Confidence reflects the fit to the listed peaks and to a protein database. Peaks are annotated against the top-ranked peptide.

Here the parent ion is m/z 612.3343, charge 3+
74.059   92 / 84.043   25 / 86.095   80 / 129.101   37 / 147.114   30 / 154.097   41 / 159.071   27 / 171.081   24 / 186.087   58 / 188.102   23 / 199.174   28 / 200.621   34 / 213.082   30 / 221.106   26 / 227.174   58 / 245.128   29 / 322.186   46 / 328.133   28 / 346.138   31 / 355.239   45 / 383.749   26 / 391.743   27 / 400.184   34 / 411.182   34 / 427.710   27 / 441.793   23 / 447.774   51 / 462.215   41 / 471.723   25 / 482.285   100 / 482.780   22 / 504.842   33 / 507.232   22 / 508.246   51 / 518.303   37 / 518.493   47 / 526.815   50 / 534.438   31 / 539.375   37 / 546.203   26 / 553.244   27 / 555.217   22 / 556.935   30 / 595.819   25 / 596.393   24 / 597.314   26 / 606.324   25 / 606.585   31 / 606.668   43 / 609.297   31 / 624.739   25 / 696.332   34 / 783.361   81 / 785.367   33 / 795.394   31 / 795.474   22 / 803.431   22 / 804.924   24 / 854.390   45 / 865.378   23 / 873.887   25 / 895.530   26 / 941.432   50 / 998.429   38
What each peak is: 482.285 b10-H2O++ | 74.059 T immonium | 783.361 y7 | 86.095 L/I immonium | 508.246 y4 | 447.774 b9++ | 526.815 b11++ | 941.432 y9 | 322.186 y2 | 854.390 y8 | 355.239 b7++ | 462.215 y9-H2O++ | 539.375 b5 | 518.303 b11-NH3++ | 696.332 y6 | 609.297 y5 | 427.710 y8++ | 383.749 b8++ | 606.324 prec-H2O+++ | 596.393 b6 | 482.780 b10-NH3++
Possible identities:
#1 RVGLIGLGQSASSTADFR (near certain)
Elemental formula: C78H131N25O26
Theoretical neutral mass: 1833.9697 Da
Precursor mass error: +6.2 ppm
Bond coverage: 11 of 17
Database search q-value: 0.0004
Source protein: Leucine aminopeptidase 3 (L484_002874, W9RX96)
Protein positions: 154-171
Measured neutral mass: 1833.981 Da

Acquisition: Origin (species): Morus alba. Experimental condition: material: suspension culture cells; extract: total protein, phenol extraction, tryptic digest; time: 24 h. The protease used was trypsin. Precursors were fragmented using CID; instrument: 6550 iFunnel Q-TOF LC/MS.